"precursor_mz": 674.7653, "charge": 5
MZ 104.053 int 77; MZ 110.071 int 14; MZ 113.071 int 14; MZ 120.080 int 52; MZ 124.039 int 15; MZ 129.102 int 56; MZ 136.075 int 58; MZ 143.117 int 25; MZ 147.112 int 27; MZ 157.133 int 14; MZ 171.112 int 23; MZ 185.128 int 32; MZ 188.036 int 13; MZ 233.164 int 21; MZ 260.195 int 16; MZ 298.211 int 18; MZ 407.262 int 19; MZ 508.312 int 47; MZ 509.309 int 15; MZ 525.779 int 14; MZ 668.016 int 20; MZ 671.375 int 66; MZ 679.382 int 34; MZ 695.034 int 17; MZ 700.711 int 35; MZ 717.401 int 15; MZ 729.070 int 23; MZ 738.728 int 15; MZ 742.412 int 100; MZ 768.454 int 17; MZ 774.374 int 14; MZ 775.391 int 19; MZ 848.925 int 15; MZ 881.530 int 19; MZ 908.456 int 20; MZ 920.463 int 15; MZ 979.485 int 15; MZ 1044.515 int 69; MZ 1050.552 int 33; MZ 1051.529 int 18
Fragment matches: 147.112 y1 +K; 260.195 y2 +L; 407.262 y3 +F; 508.312 y4 +T; 671.375 y5 +Y; 742.412 y6 +A; 1044.515 y10; 171.112 b2 +VA; 768.454 b7; 881.530 b8 +I; 1050.552 b18²⁺; 700.711 b18³⁺; 129.102 y1-H2O; 509.309 b5-H2O; 143.117 a2; 104.053 imm. M; 120.080 imm. F; 136.075 imm. Y
Proposed peptide: VADKIQLIKNMLDKVNEM(+15.99)IIGGGMAYTFLK
ID confidence: likely, 70%
Alternative assignments: VADKIQLIKNM(+15.99)LDKVNEMIIGGGMAYTFLK (long shot, 20%)
The doubt is over which residue is modified.
Protein's organism: Homo sapiens
Observed mass: 3368.790 Da

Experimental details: The sample derives from Homo sapiens. Recorded for this sample: material: ejaculated spermatozoa. The protease used was trypsin. Dissociation method: HCD.